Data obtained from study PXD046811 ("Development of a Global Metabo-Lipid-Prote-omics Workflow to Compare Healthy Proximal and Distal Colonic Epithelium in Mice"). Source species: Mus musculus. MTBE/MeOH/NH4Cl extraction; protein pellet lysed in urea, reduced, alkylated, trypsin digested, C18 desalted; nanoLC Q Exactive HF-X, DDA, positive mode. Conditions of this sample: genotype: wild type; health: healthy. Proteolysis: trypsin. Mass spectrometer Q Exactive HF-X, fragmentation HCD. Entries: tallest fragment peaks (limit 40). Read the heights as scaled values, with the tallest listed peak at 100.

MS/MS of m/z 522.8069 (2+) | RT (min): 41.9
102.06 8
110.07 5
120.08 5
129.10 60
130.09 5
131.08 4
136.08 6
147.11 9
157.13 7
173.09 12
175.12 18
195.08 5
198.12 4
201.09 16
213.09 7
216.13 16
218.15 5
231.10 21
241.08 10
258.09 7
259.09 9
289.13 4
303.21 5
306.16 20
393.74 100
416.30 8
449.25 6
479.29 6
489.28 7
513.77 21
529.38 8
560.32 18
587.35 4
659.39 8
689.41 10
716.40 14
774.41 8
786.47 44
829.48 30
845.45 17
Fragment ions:
147.11 y1+ +K
218.15 y2+ +A
587.35 y5+ +QQL
716.40 y6+ +E
829.48 y7+ +L
479.29 y8++ +K
216.13 b2+ +SK
129.10 y1-H2O+
130.09 y1-NH3+
198.12 b2-H2O+
102.06 Imm-E
Putative IDs: {"SKLEQQLAK": "almost certain, 99%"}
Chemical formula: C45H81N13O15 | Intensity explained: 28% | Bond coverage: 6 of 8 | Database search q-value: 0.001 | Source protein: Coronin-1C (Coro1c, Q9WUM4) | Location: 463-471 | Protein's organism: Mus musculus | Precursor neutral mass: 1043.599 Da | Specificity: one end was not made by the enzyme